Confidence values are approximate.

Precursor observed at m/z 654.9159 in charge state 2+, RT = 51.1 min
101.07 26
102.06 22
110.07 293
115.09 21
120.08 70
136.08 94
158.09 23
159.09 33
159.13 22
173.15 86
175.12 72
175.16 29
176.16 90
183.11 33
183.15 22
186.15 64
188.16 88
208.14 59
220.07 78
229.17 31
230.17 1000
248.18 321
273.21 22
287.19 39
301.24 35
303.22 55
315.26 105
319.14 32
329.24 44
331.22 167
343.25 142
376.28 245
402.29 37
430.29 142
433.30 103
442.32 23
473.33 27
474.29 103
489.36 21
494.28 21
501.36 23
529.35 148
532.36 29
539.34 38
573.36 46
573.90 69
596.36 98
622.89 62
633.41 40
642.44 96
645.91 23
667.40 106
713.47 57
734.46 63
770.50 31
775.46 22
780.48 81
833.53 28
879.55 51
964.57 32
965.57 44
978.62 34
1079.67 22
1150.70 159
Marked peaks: {"y1": 376.28, "y2": 539.34, "y3": 596.36, "y4": 667.40, "y5": 780.48, "y6": 879.55, "y7": 978.62, "b1": 331.22, "b2": 430.29, "b3": 529.35, "b4": 642.44, "b5": 713.47, "b6": 770.50, "a1": 303.22, "a2": 402.29, "a3": 501.36, "precursor-H2O(2+)": 645.91, "immonium Y": 136.08, "intact tag": 230.17}
Leading candidate: (tmt)-TVVLAGYK(tmt)
How sure: 99%
Mods: a TMT 6/10/11-plex tag on the N-terminus and a TMT 6/10/11-plex tag on K8 | Elemental formula: C56[13C]8H107N11[15N]2O15 | Theoretical neutral mass: 1307.8219 Da | Intensity explained: 47% | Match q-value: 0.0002 | Protein: Cytochrome P450 2K1 (LOC100698152, A0A669DW27)
Likely co-fragmented peptide: (tmt)-IMVTTVGK(tmt) (2+), giving y2 433.30, b2 474.29, y3 532.36, b3 573.36, y4 633.41, y5 734.46, b5 775.46, y6 833.53, y7 964.57

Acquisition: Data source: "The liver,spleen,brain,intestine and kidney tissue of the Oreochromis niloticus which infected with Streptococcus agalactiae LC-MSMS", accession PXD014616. Taxon: Oreochromis niloticus niloticus. Recorded for this sample: fraction: 10. Proteins were cut into peptides with trypsin. Acquisition: HCD on Q Exactive.